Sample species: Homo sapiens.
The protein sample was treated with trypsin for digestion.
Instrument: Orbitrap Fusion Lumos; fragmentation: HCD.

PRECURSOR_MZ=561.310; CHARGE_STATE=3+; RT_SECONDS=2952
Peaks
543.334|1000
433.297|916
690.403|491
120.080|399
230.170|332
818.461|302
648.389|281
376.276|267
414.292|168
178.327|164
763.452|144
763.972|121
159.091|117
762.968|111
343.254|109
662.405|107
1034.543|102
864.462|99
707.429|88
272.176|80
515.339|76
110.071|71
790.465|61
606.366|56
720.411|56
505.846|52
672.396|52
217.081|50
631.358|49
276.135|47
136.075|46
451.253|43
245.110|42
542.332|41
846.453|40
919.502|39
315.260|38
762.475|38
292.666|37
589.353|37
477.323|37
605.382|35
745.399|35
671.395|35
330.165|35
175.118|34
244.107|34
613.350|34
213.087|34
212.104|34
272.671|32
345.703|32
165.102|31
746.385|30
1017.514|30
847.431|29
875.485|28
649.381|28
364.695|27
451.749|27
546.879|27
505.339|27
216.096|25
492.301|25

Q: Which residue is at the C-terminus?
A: It is lysine (K).

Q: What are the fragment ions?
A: {"120.080": "Imm-F", "216.096": "SQ internal", "217.081": "TD internal", "230.170": "cleaved tag", "272.671": "y3-17^2+", "276.135": "FQ internal", "315.260": "a1", "343.254": "b1", "376.276": "y1", "414.292": "b2", "433.297": "y2", "515.339": "a3", "543.334": "b3", "631.358": "y4-17", "648.389": "y4", "662.405": "a4", "672.396": "b4-18", "690.403": "b4", "745.399": "y5-18", "746.385": "y5-17", "790.465": "a5", "818.461": "b5", "846.453": "y6-18", "847.431": "y6-17", "864.462": "y6", "919.502": "b6", "1017.514": "b7-17", "1034.543": "b7"}

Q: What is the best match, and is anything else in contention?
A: [TMT6plex]-LAEFQTDSQGK[TMT6plex]
Reliability: 99%

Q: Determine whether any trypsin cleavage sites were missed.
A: Zero missed sites.

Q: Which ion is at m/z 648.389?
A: The ion at m/z 648.389 is y4, corresponding to the last 4 residues (SQGK), charge 1+.

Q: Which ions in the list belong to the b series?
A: b1, b2, b3, b4, b5, b6 and b7.